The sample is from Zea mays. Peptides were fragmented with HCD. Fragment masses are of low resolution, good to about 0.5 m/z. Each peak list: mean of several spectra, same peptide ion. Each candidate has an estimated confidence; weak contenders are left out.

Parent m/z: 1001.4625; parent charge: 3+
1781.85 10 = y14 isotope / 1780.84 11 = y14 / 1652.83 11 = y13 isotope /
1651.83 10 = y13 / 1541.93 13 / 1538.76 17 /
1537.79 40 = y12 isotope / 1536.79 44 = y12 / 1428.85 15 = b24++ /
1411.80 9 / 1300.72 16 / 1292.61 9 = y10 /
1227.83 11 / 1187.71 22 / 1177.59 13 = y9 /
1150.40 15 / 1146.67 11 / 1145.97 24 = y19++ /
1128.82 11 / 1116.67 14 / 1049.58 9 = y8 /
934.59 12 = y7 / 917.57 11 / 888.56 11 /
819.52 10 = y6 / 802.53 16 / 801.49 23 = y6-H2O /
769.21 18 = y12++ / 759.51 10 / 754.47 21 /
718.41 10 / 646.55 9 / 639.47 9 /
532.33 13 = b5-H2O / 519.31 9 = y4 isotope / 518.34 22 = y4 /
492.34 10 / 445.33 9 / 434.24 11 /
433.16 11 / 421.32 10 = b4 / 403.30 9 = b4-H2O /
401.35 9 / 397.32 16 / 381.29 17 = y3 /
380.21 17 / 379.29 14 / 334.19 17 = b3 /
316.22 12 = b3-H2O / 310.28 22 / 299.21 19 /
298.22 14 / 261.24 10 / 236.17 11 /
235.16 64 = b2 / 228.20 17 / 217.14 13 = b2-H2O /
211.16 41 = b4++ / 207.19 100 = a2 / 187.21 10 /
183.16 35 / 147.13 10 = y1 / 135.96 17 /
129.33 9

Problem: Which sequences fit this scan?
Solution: SFVSEYPIVSIEDPFDQDDW[Oxidation]VHYAK - 99%

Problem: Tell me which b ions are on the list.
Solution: b2, b3, b4 and b24.